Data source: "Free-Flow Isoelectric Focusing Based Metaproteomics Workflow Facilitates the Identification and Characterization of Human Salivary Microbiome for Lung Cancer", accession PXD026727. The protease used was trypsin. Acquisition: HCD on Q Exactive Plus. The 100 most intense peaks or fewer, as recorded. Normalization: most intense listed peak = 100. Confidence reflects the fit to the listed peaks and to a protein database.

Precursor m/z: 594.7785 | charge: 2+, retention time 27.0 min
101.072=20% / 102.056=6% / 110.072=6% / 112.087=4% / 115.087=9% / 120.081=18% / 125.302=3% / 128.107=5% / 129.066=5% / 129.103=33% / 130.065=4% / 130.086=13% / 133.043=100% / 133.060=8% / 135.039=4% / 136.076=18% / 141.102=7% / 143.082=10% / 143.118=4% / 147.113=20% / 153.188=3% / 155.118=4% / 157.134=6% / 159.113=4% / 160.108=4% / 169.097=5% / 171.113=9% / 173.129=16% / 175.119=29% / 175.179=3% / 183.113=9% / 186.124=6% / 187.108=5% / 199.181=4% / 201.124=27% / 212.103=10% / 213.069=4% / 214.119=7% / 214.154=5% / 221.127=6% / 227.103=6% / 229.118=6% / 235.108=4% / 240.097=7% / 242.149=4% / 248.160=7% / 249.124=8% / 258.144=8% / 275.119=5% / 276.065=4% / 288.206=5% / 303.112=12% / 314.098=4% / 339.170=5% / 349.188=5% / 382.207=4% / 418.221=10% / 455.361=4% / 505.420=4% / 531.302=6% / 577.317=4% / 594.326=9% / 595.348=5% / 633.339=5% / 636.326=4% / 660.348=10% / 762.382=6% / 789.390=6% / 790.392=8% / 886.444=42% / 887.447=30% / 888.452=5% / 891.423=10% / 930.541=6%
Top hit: AAC[Carbamidomethyl]PEEIGWR
Est. probability: 99%
Elemental formula: C51H77N15O16S
Precursor mass error: +2.6 ppm
Bonds covered: 7 of 9
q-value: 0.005
Order not fixed by the main ion series: G8-W9
Matched peaks:
102.056	imm. E
112.087	imm. R-NH3
115.087	a2
133.043	imm. C(cam)
143.082	b2
175.119	y1
275.119	a3
303.112	b3
418.221	y3
531.302	y4
660.348	y5
789.390	y6
886.444	y7
887.447	y7 13C
888.452	y7 13C2